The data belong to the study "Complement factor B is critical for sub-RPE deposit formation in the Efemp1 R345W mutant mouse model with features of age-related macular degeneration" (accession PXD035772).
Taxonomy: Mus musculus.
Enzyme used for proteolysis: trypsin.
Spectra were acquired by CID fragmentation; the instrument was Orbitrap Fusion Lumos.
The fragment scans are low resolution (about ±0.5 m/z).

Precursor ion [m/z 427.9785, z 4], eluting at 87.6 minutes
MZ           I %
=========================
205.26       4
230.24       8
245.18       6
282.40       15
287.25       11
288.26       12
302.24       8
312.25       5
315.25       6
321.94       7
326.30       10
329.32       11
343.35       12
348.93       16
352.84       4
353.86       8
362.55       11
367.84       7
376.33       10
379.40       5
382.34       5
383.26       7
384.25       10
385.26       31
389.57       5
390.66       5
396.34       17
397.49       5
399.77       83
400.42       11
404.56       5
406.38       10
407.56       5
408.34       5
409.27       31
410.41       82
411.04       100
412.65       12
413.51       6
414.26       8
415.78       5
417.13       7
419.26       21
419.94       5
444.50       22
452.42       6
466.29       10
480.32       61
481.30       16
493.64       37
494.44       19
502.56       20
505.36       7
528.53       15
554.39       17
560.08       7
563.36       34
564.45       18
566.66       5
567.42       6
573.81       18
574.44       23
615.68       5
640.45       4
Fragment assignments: 312.25: y2 +HR | 409.27: y3 +P | 466.29: y4 +G | 563.36: y5 +P | 282.40: y5++ | 343.35: b1 +(+229.16)-I | 480.32: b2 +H | 444.50: b5++ +PFY | 573.81: b7++ +VC(+57.02) | 315.25: a1 | 452.42: a2 | 493.64: y8++ or b6++ | 481.30: b2 M+1
Suggested sequence: (+229.16)-IHPFYVC(+57.02)PGPHR [almost certain]
Modifications: a TMT 6/10/11-plex tag on the N-terminus and carbamidomethylation on C7
Formula: C77[13C]4H118N21[15N]O17S
Calculated monoisotopic mass: 1707.8871 Da
Mass error: -1.3 ppm
Explained intensity: 27%
Cleavages seen: 7 of 11
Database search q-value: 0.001
Protein's organism: Mus musculus